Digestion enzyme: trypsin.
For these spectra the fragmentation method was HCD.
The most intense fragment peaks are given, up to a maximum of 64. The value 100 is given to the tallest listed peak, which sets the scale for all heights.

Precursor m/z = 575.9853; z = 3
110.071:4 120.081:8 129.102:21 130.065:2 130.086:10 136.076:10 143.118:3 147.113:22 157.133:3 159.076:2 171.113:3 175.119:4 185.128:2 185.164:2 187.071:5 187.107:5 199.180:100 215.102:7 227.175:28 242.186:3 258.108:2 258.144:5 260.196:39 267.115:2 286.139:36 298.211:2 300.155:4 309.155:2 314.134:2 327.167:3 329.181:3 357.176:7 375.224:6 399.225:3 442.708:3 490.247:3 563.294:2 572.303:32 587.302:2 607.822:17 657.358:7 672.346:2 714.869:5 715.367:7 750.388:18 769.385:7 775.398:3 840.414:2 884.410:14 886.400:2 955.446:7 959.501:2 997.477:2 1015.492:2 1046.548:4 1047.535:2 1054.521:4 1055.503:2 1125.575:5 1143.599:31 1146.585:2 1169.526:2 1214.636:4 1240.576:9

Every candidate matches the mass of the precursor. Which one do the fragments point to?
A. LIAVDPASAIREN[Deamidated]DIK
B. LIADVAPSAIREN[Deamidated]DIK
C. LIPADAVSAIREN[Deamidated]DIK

LIADVAPSAIREN[Deamidated]DIK, candidate B.

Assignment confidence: 99%
Labelled peaks: 129.102 y1-H2O | 130.086 y1-NH3 | 143.118 internal VA-CO | 147.113 y1 | 157.133 internal IA-CO | 159.076 internal SA | 171.113 internal VA | 185.128 internal IA | 187.071 internal AD | 187.107 internal DV-CO | 199.180 a2 | 215.102 internal DV | 227.175 b2 | 242.186 y2-H2O | 260.196 y2 | 286.139 internal ADV | 298.211 b3 | 300.155 internal IAD | 327.167 internal APSA | 357.176 internal ADVA | 375.224 y3 | 399.225 internal IADV | 490.247 y4 | 563.294 y10-H2O++ | 572.303 y10++ | 607.822 y11++ | 657.358 y12++ | 714.869 y13++ | 715.367 y13++ isotope | 750.388 y14++ | 775.398 y6 | 1046.548 y9 | 1143.599 y10 | 1214.636 y11